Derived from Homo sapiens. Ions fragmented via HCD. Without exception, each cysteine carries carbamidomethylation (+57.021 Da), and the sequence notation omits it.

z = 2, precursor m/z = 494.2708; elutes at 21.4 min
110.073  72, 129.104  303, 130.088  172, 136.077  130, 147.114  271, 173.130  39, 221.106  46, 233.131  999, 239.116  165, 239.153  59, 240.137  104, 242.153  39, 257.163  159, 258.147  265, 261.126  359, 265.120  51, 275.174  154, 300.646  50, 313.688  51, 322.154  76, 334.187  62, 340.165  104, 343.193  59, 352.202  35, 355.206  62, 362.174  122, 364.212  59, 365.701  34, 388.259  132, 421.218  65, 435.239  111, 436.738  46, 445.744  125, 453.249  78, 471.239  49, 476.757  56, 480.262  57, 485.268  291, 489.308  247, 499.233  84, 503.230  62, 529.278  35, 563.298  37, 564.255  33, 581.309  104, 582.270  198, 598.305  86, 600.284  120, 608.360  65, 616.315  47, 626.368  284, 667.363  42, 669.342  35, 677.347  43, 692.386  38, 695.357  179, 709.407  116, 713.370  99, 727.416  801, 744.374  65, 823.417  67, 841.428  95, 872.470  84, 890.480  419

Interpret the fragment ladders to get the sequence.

Since the precursor at m/z 494.2708 has charge 2+, its neutral mass is 986.527 Da.

We read the y series from the C-terminus, starting from water plus a proton (19.018):
y1 147.114: +128.096 = K
y2 275.174: +128.060 = Q
y3 388.259: +113.085 = L/I
y4 489.308: +101.049 = T
y5 626.368: +137.060 = H
y6 727.416: +101.048 = T
y7 890.480: +163.064 = Y
From the final y ion to the full peptide (MH+): 97.05 = P

Start at 1.007 (a proton) and follow the b series from the N-terminus:
b2 261.126: +260.119 = a gap consistent with L/I + M(+15.99), or P + Y
b3 362.174: +101.048 = T
b4 499.233: +137.059 = H
b5 600.284: +101.051 = T
b6 713.370: +113.086 = L/I
b7 841.428: +128.058 = Q
From the final b ion to the full peptide (MH+, water subtracted): 128.10 = K

The spectrum is assigned to PYTHTIQK, calculated mass 986.519 Da. Telling L from I takes more than these masses.

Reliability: 99%
Fragment ions: 147.114 y1, 275.174 y2, 388.259 y3, 489.308 y4, 626.368 y5, 313.688 y5(2+), 727.416 y6, 364.212 y6(2+), 890.480 y7, 445.744 y7(2+), 261.126 b2, 362.174 b3, 499.233 b4, 600.284 b5, 300.646 b5(2+), 713.370 b6, 841.428 b7, 421.218 b7(2+), 129.104 y1-H2O, 130.088 y1-NH3, 257.163 y2-H2O, 258.147 y2-NH3, 608.360 y5-H2O, 709.407 y6-H2O, 355.206 y6-H2O(2+), 872.470 y7-H2O, 436.738 y7-H2O(2+), 582.270 b5-H2O, 695.357 b6-H2O, 823.417 b7-H2O, 233.131 a2, 471.239 a4, 485.268 precursor-H2O(2+), 221.106 int(TH-H2O), 239.116 int(TH), 242.153 int(IQ), 265.120 int(YT), 322.154 int(THT-H2O), 340.165 int(THT), 352.202 int(HTI), 453.249 int(THTI), 480.262 int(HTIQ), 503.230 int(YTHT), 110.073 imm(H), 136.077 imm(Y)